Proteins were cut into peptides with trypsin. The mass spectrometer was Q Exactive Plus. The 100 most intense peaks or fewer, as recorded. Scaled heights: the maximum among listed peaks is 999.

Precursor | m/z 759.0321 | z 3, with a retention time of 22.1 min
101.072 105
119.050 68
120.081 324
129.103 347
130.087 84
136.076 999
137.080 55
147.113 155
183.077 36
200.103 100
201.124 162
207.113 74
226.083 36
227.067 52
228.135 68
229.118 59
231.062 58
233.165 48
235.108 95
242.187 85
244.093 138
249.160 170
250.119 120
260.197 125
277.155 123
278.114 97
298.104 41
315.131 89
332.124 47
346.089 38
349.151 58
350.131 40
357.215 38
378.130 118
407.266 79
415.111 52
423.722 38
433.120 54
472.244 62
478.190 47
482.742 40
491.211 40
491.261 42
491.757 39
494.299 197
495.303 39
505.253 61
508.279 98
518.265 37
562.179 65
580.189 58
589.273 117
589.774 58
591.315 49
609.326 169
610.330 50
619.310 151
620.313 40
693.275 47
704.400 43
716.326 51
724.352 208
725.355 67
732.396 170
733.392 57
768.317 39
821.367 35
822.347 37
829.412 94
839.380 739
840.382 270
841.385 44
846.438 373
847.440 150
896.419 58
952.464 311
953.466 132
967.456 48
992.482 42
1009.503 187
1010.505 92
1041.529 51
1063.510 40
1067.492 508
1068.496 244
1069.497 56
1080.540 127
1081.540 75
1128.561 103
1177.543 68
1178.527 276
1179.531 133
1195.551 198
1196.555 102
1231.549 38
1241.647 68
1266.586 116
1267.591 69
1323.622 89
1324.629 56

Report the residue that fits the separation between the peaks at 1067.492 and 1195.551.
The residue matching the gap of 128.059 is glutamine (Q), residue mass 128.059.

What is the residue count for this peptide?
Its length is 19 residues.

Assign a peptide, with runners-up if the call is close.
LKDDFLNYAQDIDDDSFIK (99%)

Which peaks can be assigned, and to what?
imm(Q) 101.072 | imm(F) 120.081 | y1-H2O 129.103 | y1-NH3 130.087 | imm(Y) 136.076 | imm(Y) 13C 137.080 | y1 147.113 | internal AQ 200.103 | internal DI-CO 201.124 | internal YA-CO 207.113 | internal LN 228.135 | internal DI 229.118 | internal DD 231.062 | internal YA 235.108 | b2 242.187 | internal QD 244.093 | internal NY-CO 250.119 | y2 260.197 | internal NY 278.114 | internal AQD 315.131 | internal DDD 346.089 | internal NYA 349.151 | b3 357.215 | internal DDF 378.130 | y3 407.266 | b7^2+ 423.722 | internal DDDS 433.120 | b4 472.244 | internal DDFL 491.211 | y4 494.299 | y4 13C 495.303 | b8^2+ 505.253 | y10-H2O^2+ 589.273 | y10-H2O^2+ 13C 589.774 | y5-H2O 591.315 | y5 609.326 | y5 13C 610.330 | b5 619.310 | b5 13C 620.313 | a6 704.400 | y6 724.352 | y6 13C 725.355 | b6 732.396 | b6 13C 733.392 | y7-H2O 821.367 | y7-NH3 822.347 | b7-NH3 829.412 | y7 839.380 | y7 13C 840.382 | y7 13C2 841.385 | b7 846.438 | b7 13C 847.440 | y8 952.464 | y8 13C 953.466 | b8-NH3 992.482 | b8 1009.503 | b8 13C 1010.505 | b9-NH3 1063.510 | y9 1067.492 | y9 13C 1068.496 | y9 13C2 1069.497 | b9 1080.540 | b9 13C 1081.540 | y10-H2O 1177.543 | y10-NH3 1178.527 | y10-NH3 13C 1179.531 | y10 1195.551 | y10 13C 1196.555 | y11 1266.586 | y11 13C 1267.591 | b11 1323.622 | b11 13C 1324.629